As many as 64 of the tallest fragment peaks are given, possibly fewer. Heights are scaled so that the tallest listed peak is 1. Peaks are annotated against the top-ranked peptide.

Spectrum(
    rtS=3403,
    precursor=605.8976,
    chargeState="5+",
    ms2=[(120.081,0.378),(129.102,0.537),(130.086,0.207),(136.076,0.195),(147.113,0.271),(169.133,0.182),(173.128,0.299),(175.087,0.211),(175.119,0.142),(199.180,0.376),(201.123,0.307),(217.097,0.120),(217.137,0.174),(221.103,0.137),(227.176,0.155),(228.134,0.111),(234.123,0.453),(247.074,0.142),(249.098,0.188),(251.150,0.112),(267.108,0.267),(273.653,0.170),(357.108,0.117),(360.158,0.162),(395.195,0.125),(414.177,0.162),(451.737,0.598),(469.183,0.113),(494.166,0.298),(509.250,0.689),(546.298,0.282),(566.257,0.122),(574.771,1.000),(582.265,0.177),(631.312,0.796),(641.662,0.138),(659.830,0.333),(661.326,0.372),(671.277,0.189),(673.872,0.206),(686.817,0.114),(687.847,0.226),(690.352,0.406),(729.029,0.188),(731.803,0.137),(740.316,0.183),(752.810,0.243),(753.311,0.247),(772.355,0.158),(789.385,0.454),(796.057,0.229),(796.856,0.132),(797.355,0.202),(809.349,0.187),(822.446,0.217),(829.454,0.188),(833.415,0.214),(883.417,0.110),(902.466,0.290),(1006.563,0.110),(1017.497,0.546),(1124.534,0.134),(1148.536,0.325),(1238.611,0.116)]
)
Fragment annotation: y1 at 147.113 | y4 at 546.298 | y4(2+) at 273.653 | y5 at 661.326 | y6 at 789.385 | y6(2+) at 395.195 | y7 at 902.466 | y7(2+) at 451.737 | y8 at 1017.497 | y8(2+) at 509.250 | y9 at 1148.536 | y9(2+) at 574.771 | y10(2+) at 631.312 | y16(3+) at 690.352 | y20(3+) at 833.415 | y1-18 at 129.102 | y1-17 at 130.086 | y6-17 at 772.355 | y9-17(2+) at 566.257 | a2 at 234.123 | LL-28 internal at 199.180 | LL internal at 227.176 | LN internal at 228.134 | MD internal at 247.074 | EH-18 internal at 249.098 | HL internal at 251.150 | EH internal at 267.108 | LMD internal at 360.158 | FEH internal at 414.177 | FDRY internal at 582.265 | imm. F at 120.081 | imm. Y at 136.076
Best candidate: NFEHLNSDFDRYLLLMDLQDRNEK
Estimated confidence: 90%
Precursor error: +3.8 ppm
Intensity explained: 64%
Cleavages seen: 10 of 23
Source protein: NADP-dependent malic enzyme (ME1, P48163)
Organism: Homo sapiens
Observed mass: 3024.452 Da

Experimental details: Sample from Homo sapiens. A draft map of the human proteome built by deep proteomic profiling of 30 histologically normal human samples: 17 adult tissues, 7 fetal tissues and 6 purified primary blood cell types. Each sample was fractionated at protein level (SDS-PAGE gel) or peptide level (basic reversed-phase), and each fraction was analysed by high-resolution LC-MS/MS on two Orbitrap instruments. The digest was prepared with trypsin. Which fragmentation method? HCD.